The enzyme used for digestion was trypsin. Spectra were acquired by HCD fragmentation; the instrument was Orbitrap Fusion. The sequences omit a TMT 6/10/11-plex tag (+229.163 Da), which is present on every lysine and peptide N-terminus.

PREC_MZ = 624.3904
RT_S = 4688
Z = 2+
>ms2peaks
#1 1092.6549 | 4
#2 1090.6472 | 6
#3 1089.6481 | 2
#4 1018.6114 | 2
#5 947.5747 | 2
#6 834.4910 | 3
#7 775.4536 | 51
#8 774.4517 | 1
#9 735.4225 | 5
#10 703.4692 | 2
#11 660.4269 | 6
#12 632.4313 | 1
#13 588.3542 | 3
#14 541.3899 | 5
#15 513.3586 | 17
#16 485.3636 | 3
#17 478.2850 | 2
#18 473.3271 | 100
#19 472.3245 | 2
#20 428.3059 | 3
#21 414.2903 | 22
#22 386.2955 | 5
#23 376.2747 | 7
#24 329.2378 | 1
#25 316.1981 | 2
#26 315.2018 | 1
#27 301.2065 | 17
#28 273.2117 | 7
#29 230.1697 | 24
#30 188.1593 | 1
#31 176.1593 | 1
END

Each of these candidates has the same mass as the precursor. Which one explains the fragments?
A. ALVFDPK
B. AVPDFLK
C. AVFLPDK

The answer is A, ALVFDPK.

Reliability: 99%
Ions assigned: y2 473.3271; b5 775.4536; tag ion 230.1697; b2 414.2903; b3 513.3586; b1 301.2065; a1 273.2117; y1 376.2747; b4 660.4269; y4 735.4225; a2 386.2955; a3 485.3636; y3 588.3542; y5 834.4910; y6 947.5747; a4 632.4313